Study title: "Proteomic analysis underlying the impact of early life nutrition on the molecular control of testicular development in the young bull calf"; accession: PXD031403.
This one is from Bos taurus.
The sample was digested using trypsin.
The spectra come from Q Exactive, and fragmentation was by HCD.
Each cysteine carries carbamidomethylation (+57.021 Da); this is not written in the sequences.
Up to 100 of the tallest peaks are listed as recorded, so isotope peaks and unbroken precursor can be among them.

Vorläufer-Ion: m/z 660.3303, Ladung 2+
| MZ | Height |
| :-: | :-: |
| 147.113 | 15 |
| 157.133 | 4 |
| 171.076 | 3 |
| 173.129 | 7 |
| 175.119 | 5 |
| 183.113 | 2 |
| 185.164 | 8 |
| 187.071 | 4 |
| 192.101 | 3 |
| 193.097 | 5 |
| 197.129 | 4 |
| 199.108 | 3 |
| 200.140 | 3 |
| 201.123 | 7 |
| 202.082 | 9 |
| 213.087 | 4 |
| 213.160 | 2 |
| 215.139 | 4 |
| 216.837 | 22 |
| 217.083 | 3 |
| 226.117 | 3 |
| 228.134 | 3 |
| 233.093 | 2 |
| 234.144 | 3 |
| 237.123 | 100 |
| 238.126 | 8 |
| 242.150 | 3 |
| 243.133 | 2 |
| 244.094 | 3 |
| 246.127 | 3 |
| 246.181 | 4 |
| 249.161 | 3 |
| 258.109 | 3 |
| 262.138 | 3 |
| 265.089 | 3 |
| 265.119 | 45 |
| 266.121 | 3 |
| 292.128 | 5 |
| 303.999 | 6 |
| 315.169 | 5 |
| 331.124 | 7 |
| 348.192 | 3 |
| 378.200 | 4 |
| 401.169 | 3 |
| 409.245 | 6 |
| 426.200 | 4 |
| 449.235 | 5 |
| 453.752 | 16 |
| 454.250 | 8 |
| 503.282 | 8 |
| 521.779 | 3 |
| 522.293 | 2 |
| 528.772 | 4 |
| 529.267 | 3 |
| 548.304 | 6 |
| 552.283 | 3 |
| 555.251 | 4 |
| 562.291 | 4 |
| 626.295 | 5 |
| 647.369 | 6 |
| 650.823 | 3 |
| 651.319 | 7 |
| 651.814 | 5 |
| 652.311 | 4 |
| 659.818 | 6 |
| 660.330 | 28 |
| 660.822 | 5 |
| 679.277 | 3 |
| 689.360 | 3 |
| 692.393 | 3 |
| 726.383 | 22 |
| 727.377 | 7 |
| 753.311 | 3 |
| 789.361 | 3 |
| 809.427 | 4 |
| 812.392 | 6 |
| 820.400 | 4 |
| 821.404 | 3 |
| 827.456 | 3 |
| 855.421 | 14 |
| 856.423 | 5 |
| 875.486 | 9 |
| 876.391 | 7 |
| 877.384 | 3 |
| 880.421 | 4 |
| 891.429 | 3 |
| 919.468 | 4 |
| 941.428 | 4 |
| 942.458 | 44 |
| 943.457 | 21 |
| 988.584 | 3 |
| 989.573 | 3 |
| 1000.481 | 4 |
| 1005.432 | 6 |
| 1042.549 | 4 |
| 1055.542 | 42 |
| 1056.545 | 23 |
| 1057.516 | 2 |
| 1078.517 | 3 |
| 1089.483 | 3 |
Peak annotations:
m/z 147.113: y1
m/z 246.181: y2
m/z 409.245: y3
m/z 726.383: y6
m/z 855.421: y7
m/z 942.458: y8
m/z 1055.542: y9
m/z 265.119: b2
m/z 378.200: b3
m/z 237.123: a2
m/z 651.319: p-H2O 2+
m/z 660.330: p 2+
m/z 173.129: internal LS-CO
m/z 183.113: internal LS-H2O
m/z 187.071: internal EG
m/z 201.123: internal LS
m/z 217.083: internal SE
m/z 426.200: internal YYV
m/z 238.126: a2 isotope
m/z 266.121: b2 isotope
m/z 856.423: y7 isotope
m/z 943.457: y8 isotope
m/z 1056.545: y9 isotope
Candidate peptides:
  TYLSEGPYYVK (0.99)
Calculated monoisotopic mass: 1318.6445 Da
Bonds covered: 7 of 10
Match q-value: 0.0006
Order taken from the database: T1-Y2, G6-Y8